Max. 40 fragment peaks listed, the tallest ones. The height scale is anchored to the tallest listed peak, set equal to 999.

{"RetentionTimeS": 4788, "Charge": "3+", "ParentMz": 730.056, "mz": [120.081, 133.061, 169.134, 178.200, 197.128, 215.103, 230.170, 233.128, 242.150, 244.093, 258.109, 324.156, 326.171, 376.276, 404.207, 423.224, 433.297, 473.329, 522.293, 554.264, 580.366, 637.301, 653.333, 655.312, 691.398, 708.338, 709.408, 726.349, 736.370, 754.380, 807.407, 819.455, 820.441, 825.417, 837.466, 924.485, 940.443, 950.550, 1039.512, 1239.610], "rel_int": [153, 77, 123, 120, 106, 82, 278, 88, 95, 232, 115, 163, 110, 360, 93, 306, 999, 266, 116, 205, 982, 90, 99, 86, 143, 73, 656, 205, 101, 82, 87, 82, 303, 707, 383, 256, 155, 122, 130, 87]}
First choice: VPPEVMTAVDQALQEFGK[+229.1629]
Est. probability: 99%
Calculated mass: 2187.1448 Da | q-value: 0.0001 | Protein match: Peroxisomal 2,4-dienoyl-CoA reductase [(3E)-enoyl-CoA-producing] (Decr2, Q9WV68) | Taxon: Mus musculus | Measured neutral mass: 2187.146 Da
Assigned peaks: 433.297 y(2), 580.366 y(3), 825.417 b(8), 709.408 y(4), 837.466 y(5), 376.276 y(1), 423.224 b(4), 820.441 y(5)-NH3, 230.170 intact tag, 924.485 b(9), 244.093 internal DQ, 554.264 internal PPEVM, 324.156 internal PPE, 120.081 imm F, 691.398 y(4)-H2O, 1039.512 b(10), 169.134 a(2), 950.550 y(6), 522.293 b(5), 258.109 internal QE, 326.171 internal PEV, 197.128 b(2), 736.370 b(7)-H2O, 653.333 b(6), 242.150 internal LQ, 807.407 b(8)-H2O, 655.312 internal PPEVMT, 819.455 y(5)-H2O, 215.103 internal VD, 754.380 b(7)

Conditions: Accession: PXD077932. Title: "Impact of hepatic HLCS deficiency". Species sampled: Mus musculus. Recorded for this sample: run type: fraction series; material: liver; genotype: Hlcs floxed; time: 24 h fasted; tmt mix: eGFP-injected control and iCre-injected Hlcs liver knockout; fraction: 5. Digestion was done with trypsin. Instrument: Orbitrap Fusion Lumos, HCD.